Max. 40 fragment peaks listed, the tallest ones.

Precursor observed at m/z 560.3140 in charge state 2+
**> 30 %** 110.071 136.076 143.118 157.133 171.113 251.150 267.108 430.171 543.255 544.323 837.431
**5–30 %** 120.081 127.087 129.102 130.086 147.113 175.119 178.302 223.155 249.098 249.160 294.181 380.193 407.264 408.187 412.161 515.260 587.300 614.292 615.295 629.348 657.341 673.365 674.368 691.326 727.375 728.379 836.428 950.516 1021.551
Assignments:
147.113: y1
294.181: y2
407.264: y3
544.323: y4
673.365: y5
836.428: y6
171.113: b2
129.102: y1-H2O
130.086: y1-NH3
143.118: a2
380.193: EHL internal
412.161: YEH-H2O internal
430.171: YEH internal
543.255: IYEH internal
110.071: H immonium
120.081: F immonium
136.076: Y immonium
Leading candidate: VAIYEHLFK
Chance of being right: 0.99
Modifications: none
Formula: C55H82N12O13
Mass error: +0.9 ppm
From protein: Plectin/eS10 N-terminal domain-containing protein (O3P69_016606, A0AAW0SY20)
Residues: 9-17
Residues whose order the peaks leave open: V1-A2

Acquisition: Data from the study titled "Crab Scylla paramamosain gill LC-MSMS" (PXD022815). Sample from Scylla paramamosain. The proteins were cleaved with trypsin. Fragmentation was carried out by HCD, with Orbitrap Fusion Lumos as the instrument.